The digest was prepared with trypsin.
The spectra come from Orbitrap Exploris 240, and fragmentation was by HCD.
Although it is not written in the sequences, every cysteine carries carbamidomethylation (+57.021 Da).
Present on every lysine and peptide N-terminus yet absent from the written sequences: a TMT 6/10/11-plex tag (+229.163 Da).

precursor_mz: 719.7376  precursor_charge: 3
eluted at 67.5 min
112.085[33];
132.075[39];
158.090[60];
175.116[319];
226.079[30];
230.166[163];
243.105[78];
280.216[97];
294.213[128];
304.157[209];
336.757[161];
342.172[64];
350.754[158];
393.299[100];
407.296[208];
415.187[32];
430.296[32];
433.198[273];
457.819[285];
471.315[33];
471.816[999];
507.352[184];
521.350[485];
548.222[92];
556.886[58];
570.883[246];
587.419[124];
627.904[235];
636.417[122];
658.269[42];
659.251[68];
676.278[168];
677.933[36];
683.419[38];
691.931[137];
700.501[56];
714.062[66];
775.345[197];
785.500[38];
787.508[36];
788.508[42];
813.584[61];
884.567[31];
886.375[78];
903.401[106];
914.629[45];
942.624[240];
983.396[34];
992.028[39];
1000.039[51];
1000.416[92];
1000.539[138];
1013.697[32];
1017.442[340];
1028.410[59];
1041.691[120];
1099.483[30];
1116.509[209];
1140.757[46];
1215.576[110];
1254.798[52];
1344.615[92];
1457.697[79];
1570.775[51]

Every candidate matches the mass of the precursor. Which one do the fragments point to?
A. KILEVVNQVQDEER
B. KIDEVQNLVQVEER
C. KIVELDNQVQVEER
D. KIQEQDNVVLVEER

Answer: A (KILEVVNQVQDEER).

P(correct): 0.99
Ions assigned: 112.085 Imm-R-NH3, 158.090 y1-NH3, 175.116 y1, 230.166 tag ion, 243.105 NQ internal, 294.213 b1^2, 304.157 y2, 342.172 VNQ internal, 350.754 b2^2, 407.296 b3^2, 415.187 y3-H2O, 433.198 y3, 471.816 b4^2, 521.350 b5^2, 548.222 y4, 570.883 b6^2, 587.419 b1, 627.904 b7^2, 658.269 y5-H2O, 659.251 y5-NH3, 676.278 y5, 683.419 b8-NH3^2, 691.931 b8^2, 700.501 b2, 714.062 prec-NH3^3, 775.345 y6, 813.584 b3, 886.375 y7-NH3, 903.401 y7, 914.629 a4, 942.624 b4, 1000.416 y8-NH3, 1013.697 a5, 1017.442 y8, 1041.691 b5, 1099.483 y9-NH3, 1116.509 y9, 1140.757 b6, 1215.576 y10, 1254.798 b7, 1344.615 y11, 1457.697 y12, 1570.775 y13